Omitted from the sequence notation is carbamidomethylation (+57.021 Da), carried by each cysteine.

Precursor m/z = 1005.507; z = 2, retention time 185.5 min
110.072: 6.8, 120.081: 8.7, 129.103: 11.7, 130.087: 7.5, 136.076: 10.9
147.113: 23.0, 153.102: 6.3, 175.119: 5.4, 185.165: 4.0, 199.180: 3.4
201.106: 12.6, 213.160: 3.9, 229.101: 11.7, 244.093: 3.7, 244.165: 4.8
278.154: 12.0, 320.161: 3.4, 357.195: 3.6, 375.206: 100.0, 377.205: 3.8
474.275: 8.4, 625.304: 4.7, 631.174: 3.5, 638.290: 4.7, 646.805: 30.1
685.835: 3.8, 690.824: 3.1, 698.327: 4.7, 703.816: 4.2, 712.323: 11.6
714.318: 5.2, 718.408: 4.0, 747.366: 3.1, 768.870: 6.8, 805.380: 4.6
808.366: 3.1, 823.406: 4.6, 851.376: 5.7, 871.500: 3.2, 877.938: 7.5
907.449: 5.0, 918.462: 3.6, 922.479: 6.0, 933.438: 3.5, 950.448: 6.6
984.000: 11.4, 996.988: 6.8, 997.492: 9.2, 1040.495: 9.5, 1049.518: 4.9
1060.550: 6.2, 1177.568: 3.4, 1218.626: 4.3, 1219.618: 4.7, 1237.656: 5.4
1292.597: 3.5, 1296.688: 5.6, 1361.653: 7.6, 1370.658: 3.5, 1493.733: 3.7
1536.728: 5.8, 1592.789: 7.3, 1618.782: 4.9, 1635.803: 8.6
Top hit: (+43.01)-LYEQHHVVQDMLVPMK [very high, 99%]
Elemental formula: C89H140N24O25S2
Calculated monoisotopic mass: 2008.9863 Da
Share of listed intensity explained: 71%
Backbone bonds with an ion: 12 of 15
Ions assigned: 110.072 -> imm. H | 129.103 -> a1 | 130.087 -> y1-NH3 | 136.076 -> imm. Y | 147.113 -> y1 | 185.165 -> int LV-CO | 201.106 -> int PM-CO | 213.160 -> int LV | 229.101 -> int PM | 244.093 -> int QD | 278.154 -> y2 | 320.161 -> b2 | 357.195 -> y3-H2O | 375.206 -> y3 | 474.275 -> y4 | 638.290 -> b10-NH3++ | 646.805 -> b10++ | 703.816 -> b11-NH3++ | 712.323 -> b11++ | 714.318 -> b5 | 718.408 -> y6 | 768.870 -> b12++ | 851.376 -> b6 | 918.462 -> y15-H2O++ | 933.438 -> b7-NH3 | 950.448 -> b7 | 996.988 -> precursor-NH3++ | 997.492 -> precursor-NH3++ M+1 | 1049.518 -> b8 | 1060.550 -> y9 | 1177.568 -> b9 | 1292.597 -> b10 | 1296.688 -> y11 | 1536.728 -> b12 | 1618.782 -> b13-NH3 | 1635.803 -> b13

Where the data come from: Organism(s): Homo sapiens. Sample conditions: material: cell line; strain: SNU119. For digestion, trypsin was used. For these spectra the fragmentation method was HCD.